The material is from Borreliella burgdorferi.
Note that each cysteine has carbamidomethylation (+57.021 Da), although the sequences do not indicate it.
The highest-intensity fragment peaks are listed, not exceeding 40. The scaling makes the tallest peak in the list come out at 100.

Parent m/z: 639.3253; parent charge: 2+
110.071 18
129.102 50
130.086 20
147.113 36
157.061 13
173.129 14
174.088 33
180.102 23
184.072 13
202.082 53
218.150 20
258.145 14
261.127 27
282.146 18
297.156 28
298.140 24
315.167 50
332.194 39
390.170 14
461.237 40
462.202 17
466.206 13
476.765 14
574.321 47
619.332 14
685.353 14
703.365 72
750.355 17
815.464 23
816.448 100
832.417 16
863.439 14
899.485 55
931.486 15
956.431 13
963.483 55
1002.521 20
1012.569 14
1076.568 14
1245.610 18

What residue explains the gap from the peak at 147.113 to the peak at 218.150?
The match is alanine (A): gap 71.037, residue mass 71.037.

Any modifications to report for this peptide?
Yes, oxidation on M4.

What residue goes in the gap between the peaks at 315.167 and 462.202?
The gap equals 147.035 and corresponds to methionine (M) with oxidation, which has a residue mass of 147.035.

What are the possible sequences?
NSLM[+15.9949]LEIENAK
Confidence: 99%

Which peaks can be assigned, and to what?
129.102 is y1-H2O, 130.086 is y1-NH3, 147.113 is y1, 174.088 is a2, 184.072 is b2-H2O, 202.082 is b2, 218.150 is y2, 261.127 is int(LM[+15.9949]), 297.156 is b3-H2O, 298.140 is b3-NH3, 315.167 is b3, 332.194 is y3, 390.170 is int(M[+15.9949]LE), 461.237 is y4, 462.202 is b4, 574.321 is y5, 685.353 is y6-H2O, 703.365 is y6, 816.448 is y7, 899.485 is y8-CH4SO, 963.483 is y8, 1012.569 is y9-CH4SO, 1076.568 is y9

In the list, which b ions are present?
b2, b3 and b4.